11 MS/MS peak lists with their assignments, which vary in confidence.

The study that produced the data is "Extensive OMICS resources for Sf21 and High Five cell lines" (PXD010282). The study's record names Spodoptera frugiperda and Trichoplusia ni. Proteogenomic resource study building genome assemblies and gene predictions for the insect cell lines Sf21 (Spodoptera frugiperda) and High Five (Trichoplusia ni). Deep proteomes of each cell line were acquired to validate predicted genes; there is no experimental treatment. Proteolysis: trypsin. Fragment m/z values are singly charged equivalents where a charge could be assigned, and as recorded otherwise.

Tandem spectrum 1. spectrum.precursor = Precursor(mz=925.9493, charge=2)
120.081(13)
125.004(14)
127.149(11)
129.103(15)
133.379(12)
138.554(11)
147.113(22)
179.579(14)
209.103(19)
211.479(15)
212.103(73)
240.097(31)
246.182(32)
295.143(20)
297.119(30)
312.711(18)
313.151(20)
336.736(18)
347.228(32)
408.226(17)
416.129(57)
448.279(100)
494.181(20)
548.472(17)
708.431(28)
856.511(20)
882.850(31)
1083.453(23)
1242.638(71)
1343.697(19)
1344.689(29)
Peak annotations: no assignments
Peptide call: unassigned

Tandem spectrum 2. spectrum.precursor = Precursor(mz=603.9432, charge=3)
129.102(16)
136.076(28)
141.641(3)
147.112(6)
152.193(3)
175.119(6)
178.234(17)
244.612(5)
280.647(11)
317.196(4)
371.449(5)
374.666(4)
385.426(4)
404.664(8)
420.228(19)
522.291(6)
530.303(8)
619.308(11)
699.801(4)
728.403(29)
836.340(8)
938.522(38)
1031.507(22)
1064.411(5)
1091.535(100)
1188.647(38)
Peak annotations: no assignments
Peptide call: none found

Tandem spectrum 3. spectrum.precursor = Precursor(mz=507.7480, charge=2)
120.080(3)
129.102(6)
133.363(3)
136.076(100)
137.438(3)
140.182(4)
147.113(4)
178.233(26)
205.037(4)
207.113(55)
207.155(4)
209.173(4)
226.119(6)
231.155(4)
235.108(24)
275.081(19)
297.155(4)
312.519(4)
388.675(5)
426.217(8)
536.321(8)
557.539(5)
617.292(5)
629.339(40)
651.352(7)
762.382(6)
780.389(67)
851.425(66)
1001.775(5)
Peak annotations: y1 at 147.113; y4 at 536.321; y5 at 651.352; y6 at 780.389; y7 at 851.425; y7++ at 426.217; b2 at 235.108; y1-H2O at 129.102; y6-H2O at 762.382; a2 at 207.113; imm. F at 120.080; imm. Y at 136.076
Peptide call: YAEDFNKK
P(correct): 90%
Runners-up: none close

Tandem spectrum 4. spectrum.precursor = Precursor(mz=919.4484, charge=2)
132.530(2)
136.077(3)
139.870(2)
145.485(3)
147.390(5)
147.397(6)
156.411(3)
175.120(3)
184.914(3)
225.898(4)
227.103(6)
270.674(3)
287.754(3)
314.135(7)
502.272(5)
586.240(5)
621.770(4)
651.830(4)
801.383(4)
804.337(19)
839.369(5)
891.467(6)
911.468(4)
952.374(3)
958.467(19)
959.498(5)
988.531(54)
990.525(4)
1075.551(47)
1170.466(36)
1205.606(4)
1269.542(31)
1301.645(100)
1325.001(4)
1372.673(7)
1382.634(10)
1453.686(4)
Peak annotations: no assignments
Peptide call: unknown

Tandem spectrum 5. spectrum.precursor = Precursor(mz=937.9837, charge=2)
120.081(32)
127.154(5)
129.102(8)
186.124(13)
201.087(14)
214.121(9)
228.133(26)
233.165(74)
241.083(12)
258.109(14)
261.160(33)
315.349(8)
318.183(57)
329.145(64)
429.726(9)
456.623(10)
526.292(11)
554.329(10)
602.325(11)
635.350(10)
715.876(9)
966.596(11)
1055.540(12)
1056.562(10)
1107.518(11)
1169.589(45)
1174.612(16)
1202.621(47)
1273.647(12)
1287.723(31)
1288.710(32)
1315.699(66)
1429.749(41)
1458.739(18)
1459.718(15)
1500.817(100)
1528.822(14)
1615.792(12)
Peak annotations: no assignments
Peptide call: none found

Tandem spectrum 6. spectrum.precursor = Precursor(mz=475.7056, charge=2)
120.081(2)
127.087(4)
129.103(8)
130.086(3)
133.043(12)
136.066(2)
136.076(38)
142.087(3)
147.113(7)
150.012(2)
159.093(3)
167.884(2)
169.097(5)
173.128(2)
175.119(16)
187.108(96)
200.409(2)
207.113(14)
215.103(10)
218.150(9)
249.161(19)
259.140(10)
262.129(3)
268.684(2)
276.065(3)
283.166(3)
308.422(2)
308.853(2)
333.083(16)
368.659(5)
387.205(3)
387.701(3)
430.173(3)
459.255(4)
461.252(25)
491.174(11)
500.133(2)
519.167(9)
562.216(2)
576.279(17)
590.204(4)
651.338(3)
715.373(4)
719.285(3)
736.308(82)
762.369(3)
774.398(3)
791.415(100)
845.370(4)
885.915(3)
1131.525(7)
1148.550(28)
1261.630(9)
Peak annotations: y1 at 147.113; y2 at 218.150; y4 at 461.252; y5 at 576.279; y6 at 736.308; y6++ at 368.659; b2 at 215.103; y1-H2O at 129.103; y1-NH3 at 130.086; y3-NH3 at 387.205; y6-NH3 at 719.285; a2 at 187.108; internal C[Carbamidomethyl]D at 276.065; internal DGWA at 430.173; internal C[Carbamidomethyl]DGW at 519.167; imm. C(cam) at 133.043; imm. W at 159.093
Peptide call: DVC[Carbamidomethyl]DGWAK
P(correct): 85%
Runners-up: other (15%)

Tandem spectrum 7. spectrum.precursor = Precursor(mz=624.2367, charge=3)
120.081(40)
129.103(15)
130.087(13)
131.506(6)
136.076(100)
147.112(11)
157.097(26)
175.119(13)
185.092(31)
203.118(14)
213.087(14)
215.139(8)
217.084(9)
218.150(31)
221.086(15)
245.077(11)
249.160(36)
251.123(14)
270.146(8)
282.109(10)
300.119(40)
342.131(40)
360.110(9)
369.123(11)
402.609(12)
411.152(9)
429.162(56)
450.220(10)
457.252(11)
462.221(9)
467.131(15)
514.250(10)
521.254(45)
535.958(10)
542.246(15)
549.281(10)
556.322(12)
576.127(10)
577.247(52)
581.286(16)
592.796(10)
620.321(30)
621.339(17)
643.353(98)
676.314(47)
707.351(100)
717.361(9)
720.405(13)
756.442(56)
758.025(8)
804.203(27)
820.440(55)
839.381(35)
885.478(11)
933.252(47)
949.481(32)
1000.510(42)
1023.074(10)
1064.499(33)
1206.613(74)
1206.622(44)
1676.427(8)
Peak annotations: no assignments
Peptide call: unknown

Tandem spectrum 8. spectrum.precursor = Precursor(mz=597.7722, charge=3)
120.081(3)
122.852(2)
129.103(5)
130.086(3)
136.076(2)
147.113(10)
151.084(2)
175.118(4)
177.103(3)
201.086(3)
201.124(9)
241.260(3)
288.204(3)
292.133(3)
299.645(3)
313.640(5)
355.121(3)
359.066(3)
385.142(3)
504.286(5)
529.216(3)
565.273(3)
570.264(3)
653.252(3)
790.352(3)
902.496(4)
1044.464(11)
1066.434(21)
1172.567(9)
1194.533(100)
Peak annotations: no assignments
Peptide call: no peptide assigned

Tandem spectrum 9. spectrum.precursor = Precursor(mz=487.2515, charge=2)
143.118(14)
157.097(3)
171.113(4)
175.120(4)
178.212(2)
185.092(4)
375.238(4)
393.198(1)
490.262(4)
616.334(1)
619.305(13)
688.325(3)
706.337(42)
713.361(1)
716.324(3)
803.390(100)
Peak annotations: y1 at 175.120; y3 at 375.238; y4 at 490.262; y5 at 619.305; y6 at 706.337; y7 at 803.390; b2 at 171.113; y6-H2O at 688.325; y7-H2O++ at 393.198; a2 at 143.118; internal PS-CO at 157.097; internal PS at 185.092
Peptide call: GLPSEDSIR
P(correct): 99%
Runners-up: none close

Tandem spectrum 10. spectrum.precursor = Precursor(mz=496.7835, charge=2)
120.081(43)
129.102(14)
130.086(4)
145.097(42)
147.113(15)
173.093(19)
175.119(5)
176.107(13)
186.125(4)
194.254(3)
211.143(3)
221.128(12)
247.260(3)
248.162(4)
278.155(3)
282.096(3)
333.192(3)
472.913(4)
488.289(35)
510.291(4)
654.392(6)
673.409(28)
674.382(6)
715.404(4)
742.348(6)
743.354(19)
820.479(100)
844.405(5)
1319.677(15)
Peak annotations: y1 at 147.113; y2 at 278.155; y4 at 488.289; y6 at 673.409; y7 at 820.479; b2 at 173.093; b7 at 715.404; y1-H2O at 129.102; y1-NH3 at 130.086; a2 at 145.097; internal GK at 186.125; internal PI at 211.143; internal FGK at 333.192; imm. F at 120.081
Peptide call: TAFGKPIMK
P(correct): 85%
Runners-up: other (15%)

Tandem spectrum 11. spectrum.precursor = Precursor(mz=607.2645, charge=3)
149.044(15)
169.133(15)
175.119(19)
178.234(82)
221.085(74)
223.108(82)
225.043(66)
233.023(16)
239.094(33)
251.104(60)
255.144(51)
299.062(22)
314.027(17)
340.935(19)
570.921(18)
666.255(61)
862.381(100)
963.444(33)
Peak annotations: no assignments
Peptide call: unidentified